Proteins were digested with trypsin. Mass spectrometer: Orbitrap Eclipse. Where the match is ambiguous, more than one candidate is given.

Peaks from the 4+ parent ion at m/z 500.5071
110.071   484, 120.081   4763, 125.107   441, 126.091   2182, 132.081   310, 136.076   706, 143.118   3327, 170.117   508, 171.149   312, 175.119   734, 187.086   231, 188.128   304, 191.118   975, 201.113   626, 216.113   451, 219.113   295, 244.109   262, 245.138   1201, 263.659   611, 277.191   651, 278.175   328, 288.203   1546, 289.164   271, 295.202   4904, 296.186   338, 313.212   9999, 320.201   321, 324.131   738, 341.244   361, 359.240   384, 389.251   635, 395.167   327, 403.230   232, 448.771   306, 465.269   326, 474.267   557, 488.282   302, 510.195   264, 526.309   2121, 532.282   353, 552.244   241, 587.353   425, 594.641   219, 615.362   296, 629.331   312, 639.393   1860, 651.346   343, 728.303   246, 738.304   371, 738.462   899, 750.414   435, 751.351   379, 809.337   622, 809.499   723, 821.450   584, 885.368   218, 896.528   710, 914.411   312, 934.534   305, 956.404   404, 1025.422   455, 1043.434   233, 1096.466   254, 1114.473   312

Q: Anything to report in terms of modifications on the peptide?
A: No, there is none to report.

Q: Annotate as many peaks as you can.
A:
110.071,immonium H
120.081,immonium F
175.119,y1
191.118,a2
219.113,b2
263.659,y4++
288.203,y2
320.201,y5++
324.131,int(ADH)
389.251,y3
395.167,int(AADH)
448.771,y8++
526.309,y4
532.282,y14+++
552.244,b10++
639.393,y5
728.303,b7
738.462,y6
809.499,y7
896.528,y8
956.404,b9

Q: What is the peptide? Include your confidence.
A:
#1 FAADHADLDFSAVIHTLR, very strong
Likely co-fragmented peptide: GWADHLAYLADIR [z=3] - b2 244.109, y3 403.230, y4 474.267, y5 587.353, y6 750.414, b7 751.351, y7 821.450, b8 914.411, y8 934.534